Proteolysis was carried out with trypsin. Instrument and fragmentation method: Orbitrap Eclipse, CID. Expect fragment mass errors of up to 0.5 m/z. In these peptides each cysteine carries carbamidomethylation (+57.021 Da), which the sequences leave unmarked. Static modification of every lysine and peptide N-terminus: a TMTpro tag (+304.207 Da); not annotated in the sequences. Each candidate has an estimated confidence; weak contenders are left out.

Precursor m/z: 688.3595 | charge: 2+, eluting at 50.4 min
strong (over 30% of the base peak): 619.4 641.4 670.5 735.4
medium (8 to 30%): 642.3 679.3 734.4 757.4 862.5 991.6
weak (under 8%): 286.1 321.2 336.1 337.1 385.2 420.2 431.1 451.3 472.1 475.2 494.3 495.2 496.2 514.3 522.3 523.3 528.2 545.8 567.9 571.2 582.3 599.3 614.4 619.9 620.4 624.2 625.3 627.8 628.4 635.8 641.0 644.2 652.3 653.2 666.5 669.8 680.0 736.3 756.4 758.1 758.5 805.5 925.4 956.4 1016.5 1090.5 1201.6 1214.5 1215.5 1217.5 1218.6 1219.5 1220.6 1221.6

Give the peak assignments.
y6 at 641.4; y6++ at 321.2; y7 +D at 756.4; y9 +AE at 956.4; b1 +D at 420.2; b3 +AE at 620.4; b4 +D at 735.4; b7 +PLA at 1016.5; b9 +QG at 1201.6; parent-H2O++ at 679.3; y6 isotope at 642.3; b4 isotope at 736.3

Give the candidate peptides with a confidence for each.
DAEDPLAQGR
Assignment confidence: confident

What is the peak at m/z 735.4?
The signal at m/z 735.4 corresponds to b4, namely the first 4 residues (DAED), charge 1+.